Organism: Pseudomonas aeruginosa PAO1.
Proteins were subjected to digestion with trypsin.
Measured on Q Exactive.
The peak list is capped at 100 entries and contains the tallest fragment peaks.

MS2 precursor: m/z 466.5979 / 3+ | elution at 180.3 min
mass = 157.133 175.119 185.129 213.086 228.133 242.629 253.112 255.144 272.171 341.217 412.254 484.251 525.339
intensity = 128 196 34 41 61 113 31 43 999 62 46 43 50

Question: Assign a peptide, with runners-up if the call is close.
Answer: {"AILNILEFPDPR": "confident, 99%"}

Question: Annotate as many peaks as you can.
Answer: 157.13 a2+, 175.12 y1+, 185.13 b2+, 213.09 PD internal, 228.13 LN internal, 242.63 y4++, 255.14 y2-NH3+, 272.17 y2+, 341.22 ILN internal, 412.25 b4+, 484.25 y4+, 525.34 b5+

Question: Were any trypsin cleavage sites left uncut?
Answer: Missed cleavages: none.

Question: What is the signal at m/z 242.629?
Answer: The signal at m/z 242.629 is annotated y4++: the last 4 residues (PDPR), charge 2+.